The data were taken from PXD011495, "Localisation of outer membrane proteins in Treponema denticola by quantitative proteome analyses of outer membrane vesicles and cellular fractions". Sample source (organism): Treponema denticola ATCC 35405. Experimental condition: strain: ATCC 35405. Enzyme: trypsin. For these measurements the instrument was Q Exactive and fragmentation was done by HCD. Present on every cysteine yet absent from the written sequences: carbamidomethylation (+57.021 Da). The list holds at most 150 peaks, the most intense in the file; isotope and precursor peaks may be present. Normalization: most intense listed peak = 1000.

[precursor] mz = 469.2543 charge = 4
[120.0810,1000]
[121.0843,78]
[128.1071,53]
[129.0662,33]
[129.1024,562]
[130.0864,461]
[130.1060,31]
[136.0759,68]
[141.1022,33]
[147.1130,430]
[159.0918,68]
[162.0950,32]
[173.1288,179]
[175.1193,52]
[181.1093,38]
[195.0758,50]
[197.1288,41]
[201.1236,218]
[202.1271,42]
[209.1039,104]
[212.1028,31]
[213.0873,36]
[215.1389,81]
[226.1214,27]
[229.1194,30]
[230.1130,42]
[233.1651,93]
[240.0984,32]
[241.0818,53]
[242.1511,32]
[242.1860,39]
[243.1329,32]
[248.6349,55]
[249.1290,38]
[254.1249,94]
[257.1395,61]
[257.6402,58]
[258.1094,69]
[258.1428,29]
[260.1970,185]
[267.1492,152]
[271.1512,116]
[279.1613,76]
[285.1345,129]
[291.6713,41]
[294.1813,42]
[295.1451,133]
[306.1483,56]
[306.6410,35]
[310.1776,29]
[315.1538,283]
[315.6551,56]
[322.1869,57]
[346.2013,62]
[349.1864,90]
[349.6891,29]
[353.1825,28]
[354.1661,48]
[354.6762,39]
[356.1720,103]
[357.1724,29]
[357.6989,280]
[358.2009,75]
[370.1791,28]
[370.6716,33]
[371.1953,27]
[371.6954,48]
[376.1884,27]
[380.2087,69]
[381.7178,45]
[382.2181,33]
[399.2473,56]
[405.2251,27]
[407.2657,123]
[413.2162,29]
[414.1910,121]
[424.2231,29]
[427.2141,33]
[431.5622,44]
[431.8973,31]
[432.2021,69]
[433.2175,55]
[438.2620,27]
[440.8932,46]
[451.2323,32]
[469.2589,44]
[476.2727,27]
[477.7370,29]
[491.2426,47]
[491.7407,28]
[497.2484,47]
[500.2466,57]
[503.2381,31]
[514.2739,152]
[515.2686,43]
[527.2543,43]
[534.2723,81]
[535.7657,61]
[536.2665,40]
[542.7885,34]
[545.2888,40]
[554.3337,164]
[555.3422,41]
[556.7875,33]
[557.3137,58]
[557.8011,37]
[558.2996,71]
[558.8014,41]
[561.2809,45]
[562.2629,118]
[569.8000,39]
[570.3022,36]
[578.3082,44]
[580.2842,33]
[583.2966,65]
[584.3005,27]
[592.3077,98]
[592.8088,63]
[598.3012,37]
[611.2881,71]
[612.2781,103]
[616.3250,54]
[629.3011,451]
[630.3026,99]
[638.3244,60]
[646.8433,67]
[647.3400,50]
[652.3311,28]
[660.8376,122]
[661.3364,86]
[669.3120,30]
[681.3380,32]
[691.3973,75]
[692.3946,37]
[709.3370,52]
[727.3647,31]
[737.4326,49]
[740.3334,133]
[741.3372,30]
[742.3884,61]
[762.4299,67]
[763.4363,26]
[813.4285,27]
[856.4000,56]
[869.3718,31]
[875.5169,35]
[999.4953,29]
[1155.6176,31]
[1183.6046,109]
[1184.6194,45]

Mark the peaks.
imm. F 120.0810, imm. F M+1 121.0843, y1-H2O 129.1024, y1-NH3 130.0864, y1-H2O M+1 130.1060, y1 147.1130, int AH-CO 181.1093, int DI-CO 201.1236, int DI-CO M+1 202.1271, int AH 209.1039, int EL-CO 215.1389, int DI 229.1194, int QE-CO 230.1130, int QE-H2O 240.0984, int IQ 242.1511, y2-H2O 242.1860, int EL 243.1329, b4-H2O++ 248.6349, b4-NH3++ 249.1290, b2-NH3 254.1249, int HF-CO 257.1395, int QE 258.1094, y2 260.1970, int FF-CO 267.1492, b2 271.1512, int HF 285.1345, int FF 295.1451, b5-H2O++ 306.1483, b5-NH3++ 306.6410, b5++ 315.1538, b5++ M+1 315.6551, int LAH 322.1869, y5++ 346.2013, int IQE-H2O 353.1825, int AHF 356.1720, int AHF M+1 357.1724, int IQE 371.1953, b6++ 371.6954, y6++ 381.7178, y6++ M+1 382.2181, b3 399.2473, y3 407.2657, b7-NH3++ 427.2141, int HFF 432.2021, y7++ 438.2620, b11+++ 440.8932, int ELAH 451.2323, int LAHF 469.2589, b8-H2O++ 491.2426, b8-H2O++ M+1 491.7407, b4-NH3 497.2484, b8++ 500.2466, int AHFF 503.2381, b4 514.2739, int HFFL 545.2888, y4 554.3337, y4 M+1 555.3422, b9++ 556.7875, y9-H2O++ 557.8011, y9-NH3++ 558.2996, y9-NH3++ M+1 558.8014, b10-H2O++ 583.2966, b10++ 592.3077, b10++ M+1 592.8088, b5-H2O 611.2881, b5-NH3 612.2781, b5 629.3011, b5 M+1 630.3026, b11++ 660.8376, b11++ M+1 661.3364, y5 691.3973, y5 M+1 692.3946, b6 742.3884, y6 762.4299, y6 M+1 763.4363, y7 875.5169, b8 999.4953, a10 1155.6176, b10 1183.6046

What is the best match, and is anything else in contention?
NRKDDIQELAHFFLK
Estimated probability: 99%
Other contenders: none found

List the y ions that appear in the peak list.
y1, y2, y3, y4, y5, y6 and y7.

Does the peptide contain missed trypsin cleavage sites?
Number missed: 2, directly after R2 and K3.

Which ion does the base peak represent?
Identity of m/z 120.0810: imm. F - the immonium ion of phenylalanine.